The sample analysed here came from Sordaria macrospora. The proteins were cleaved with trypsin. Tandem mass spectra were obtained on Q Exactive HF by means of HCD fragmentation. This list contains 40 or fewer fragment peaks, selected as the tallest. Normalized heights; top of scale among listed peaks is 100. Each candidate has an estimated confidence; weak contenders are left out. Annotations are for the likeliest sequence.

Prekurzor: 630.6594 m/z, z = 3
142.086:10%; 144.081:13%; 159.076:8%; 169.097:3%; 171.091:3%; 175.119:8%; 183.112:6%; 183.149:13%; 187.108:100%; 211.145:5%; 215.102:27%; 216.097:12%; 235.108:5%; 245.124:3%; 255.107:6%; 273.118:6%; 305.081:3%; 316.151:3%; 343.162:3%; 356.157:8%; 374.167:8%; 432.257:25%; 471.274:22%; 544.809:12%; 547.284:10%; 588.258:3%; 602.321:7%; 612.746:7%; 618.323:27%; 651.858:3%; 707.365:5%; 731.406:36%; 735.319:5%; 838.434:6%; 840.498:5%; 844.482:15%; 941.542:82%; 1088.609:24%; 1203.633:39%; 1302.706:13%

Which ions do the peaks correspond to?
175.119	y1
432.257	y3
547.284	y4
618.323	y5
731.406	y6
844.482	y7
941.542	y8
471.274	y8²⁺
1088.609	y9
544.809	y9²⁺
1203.633	y10
602.321	y10²⁺
1302.706	y11
651.858	y11²⁺
838.434	y15²⁺
215.102	b2
316.151	b3
588.258	b6
707.365	y12-NH3²⁺
187.108	a2
159.076	internal TG
183.149	internal PI-CO
211.145	internal PI
216.097	internal SQ
255.107	internal GSQ-H2O
273.118	internal GSQ
343.162	internal QVD
374.167	internal TGSQ

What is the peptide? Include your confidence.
{"DVTGSQVDFPIIADKER": "high"}

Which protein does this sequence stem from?
Thioredoxin domain-containing protein (SMACR_07435, A0A8S8ZLW2), residues 93 to 109.

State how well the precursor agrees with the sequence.
The calculated value is m/z 630.6583, and the resulting error is +1.8 ppm.

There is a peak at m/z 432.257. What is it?
That peak, m/z 432.257, is y3: the last 3 residues (KER), charge 1+.